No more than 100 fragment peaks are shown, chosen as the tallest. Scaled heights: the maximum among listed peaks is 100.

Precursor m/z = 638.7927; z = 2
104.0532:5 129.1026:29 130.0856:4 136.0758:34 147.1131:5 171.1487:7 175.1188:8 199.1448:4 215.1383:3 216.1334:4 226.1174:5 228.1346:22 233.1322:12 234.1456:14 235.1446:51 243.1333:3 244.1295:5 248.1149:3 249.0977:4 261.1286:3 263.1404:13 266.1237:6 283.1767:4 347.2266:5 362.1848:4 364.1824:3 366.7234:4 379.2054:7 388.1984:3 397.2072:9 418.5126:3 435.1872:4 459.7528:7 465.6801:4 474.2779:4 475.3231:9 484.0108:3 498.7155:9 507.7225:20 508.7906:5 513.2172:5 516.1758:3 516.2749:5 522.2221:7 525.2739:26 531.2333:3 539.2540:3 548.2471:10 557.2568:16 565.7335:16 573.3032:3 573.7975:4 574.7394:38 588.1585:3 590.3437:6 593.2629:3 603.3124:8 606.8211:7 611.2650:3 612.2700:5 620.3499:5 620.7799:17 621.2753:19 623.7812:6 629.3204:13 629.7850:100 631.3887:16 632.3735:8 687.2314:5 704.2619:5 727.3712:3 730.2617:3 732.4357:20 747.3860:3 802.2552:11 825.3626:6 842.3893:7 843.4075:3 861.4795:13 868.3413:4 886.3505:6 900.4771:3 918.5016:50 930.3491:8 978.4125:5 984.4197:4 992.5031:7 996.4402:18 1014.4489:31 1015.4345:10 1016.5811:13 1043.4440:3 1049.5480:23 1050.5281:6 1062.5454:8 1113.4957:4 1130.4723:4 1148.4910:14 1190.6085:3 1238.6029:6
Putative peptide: YVGDDVDKISK + a calcium ion in place of two protons (+37.947 Da) (site open) 90%
From protein: S-layer protein (slp, Q6M088)
Organism: Methanococcus maripaludis
Peak assignments:
129.1026 → y1-H2O
130.0856 → y1-NH3
136.0758 → imm. Y
147.1131 → y1
216.1334 → y2-H2O
234.1456 → y2
235.1446 → a2
244.1295 → internal-DK
263.1404 → b2
347.2266 → y3
435.1872 → b4
465.6801 → b8++
475.3231 → y4
498.7155 → y9-H2O++
507.7225 → y9++
513.2172 → b9-H2O++
522.2221 → b9++
548.2471 → y10-H2O++
557.2568 → y10++
565.7335 → b10++
588.1585 → b5
590.3437 → y5
629.7850 → prec-H2O++
687.2314 → b6
802.2552 → b7
825.3626 → y7-NH3
842.3893 → y7
930.3491 → b8
996.4402 → y9-H2O
1014.4489 → y9
1015.4345 → a9
1043.4440 → b9
1113.4957 → y10
1130.4723 → b10

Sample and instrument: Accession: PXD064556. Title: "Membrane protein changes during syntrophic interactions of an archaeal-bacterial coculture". Organisms in this study: Nitratidesulfovibrio vulgaris str. Hildenborough and Methanococcus maripaludis S2. Sample conditions: treatment: monoculture; material: whole cells; medium: CCMA medium, anaerobic, 37 °C; time: stationary phase. Enzyme used for proteolysis: trypsin. Spectra were acquired by HCD fragmentation; the instrument was Orbitrap Exploris 480.